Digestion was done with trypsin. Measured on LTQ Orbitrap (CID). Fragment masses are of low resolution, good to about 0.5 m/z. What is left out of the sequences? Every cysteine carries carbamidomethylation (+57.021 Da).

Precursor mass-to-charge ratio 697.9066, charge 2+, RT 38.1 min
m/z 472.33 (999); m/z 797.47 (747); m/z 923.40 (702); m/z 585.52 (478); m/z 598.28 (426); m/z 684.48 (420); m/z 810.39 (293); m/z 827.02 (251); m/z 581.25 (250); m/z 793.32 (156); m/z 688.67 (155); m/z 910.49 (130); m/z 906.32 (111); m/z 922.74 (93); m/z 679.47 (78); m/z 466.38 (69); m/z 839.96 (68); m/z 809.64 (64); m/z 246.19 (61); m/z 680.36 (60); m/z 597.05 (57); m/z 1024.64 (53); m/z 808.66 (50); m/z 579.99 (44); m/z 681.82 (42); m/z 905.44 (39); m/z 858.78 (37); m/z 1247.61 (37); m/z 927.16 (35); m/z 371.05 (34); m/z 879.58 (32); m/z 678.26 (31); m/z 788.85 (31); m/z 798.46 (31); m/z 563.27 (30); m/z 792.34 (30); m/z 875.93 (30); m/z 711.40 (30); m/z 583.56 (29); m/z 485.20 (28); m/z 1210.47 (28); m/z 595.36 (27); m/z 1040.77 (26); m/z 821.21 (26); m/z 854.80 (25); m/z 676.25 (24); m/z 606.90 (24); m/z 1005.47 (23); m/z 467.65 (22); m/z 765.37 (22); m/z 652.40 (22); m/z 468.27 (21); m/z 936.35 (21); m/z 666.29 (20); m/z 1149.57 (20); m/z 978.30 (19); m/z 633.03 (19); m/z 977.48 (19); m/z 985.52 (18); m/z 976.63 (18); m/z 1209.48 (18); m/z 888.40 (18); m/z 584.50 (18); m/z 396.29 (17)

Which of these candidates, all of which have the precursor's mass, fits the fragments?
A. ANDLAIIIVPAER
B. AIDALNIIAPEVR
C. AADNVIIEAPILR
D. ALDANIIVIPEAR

Choice D, ALDANIIVIPEAR.

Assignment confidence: very high, 99%
Labelled peaks: y4 472.33 | y7 797.47 | b9 923.40 | y5 585.52 | b6 598.28 | y6 684.48 | b8 810.39 | b6-NH3 581.25 | b8-NH3 793.32 | precursor-H2O²⁺ 688.67 | y8 910.49 | y2 246.19 | y9 1024.64 | b9-H2O 905.44 | b4 371.05 | y7 M+1 798.46 | b8-H2O 792.34 | b7 711.40 | b5 485.20 | b5-NH3 468.27 | b11 1149.57